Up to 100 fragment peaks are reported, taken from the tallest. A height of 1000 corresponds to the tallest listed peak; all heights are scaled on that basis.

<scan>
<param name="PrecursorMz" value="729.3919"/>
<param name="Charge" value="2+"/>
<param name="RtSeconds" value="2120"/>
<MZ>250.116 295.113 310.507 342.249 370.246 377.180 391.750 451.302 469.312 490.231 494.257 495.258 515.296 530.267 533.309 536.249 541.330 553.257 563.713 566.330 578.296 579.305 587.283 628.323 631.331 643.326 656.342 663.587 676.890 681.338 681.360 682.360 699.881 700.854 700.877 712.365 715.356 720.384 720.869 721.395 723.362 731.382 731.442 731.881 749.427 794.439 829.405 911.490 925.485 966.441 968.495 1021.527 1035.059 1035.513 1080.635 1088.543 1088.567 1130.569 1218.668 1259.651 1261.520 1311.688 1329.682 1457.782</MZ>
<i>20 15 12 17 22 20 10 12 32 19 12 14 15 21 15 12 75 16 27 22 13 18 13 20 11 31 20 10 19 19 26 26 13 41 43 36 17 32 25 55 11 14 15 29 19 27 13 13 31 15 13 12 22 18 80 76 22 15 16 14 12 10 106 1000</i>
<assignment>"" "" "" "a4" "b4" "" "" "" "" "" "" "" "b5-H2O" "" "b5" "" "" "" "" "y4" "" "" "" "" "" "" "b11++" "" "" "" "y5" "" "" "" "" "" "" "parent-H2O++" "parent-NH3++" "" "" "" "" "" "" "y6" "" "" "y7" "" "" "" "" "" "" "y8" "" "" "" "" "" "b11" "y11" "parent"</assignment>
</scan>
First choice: KAGLYMIDQYKK
ID confidence: 99%
Calculated monoisotopic mass: 1456.7748 Da; Share of listed intensity explained: 58%

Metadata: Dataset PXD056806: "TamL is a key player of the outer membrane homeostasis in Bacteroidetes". The sample under study is from Flavobacterium johnsoniae. Recorded for this sample: medium: CYE medium. Digestion was done with trypsin. The data come from timsTOF Pro.